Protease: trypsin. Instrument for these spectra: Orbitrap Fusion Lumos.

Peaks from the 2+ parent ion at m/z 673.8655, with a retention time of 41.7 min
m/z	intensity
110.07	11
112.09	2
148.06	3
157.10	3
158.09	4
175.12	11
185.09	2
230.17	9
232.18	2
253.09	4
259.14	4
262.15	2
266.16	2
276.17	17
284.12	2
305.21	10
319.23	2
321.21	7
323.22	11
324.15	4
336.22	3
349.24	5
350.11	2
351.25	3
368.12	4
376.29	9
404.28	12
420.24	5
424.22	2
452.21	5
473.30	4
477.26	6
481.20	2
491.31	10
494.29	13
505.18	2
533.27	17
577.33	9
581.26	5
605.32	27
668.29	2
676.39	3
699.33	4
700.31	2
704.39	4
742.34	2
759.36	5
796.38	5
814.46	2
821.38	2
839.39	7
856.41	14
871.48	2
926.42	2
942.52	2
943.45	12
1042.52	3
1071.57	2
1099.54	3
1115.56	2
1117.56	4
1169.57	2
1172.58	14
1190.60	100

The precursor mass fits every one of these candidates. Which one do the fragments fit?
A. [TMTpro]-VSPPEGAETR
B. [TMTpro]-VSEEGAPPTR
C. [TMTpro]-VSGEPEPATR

(A)
How many b and y ions match? 12 for A, 7 for B and 7 for C.

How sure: high
Labelled peaks: immonium R-NH3 at 112.09, y1-NH3 at 158.09, y1 at 175.12, y2-NH3 at 259.14, y2 at 276.17, internal-PEG at 284.12, whole tag at 305.21, internal-PPE at 324.15, a1 at 376.29, b1 at 404.28, internal-PPEGA at 452.21, b2-H2O at 473.30, b2 at 491.31, y5 at 533.27, internal-PPEGAE at 581.26, y7-NH3 at 742.34, y7 at 759.36, b5 at 814.46, y8-NH3 at 839.39, y8 at 856.41, b6 at 871.48, y9-NH3 at 926.42, b7 at 942.52, y9 at 943.45, b8 at 1071.57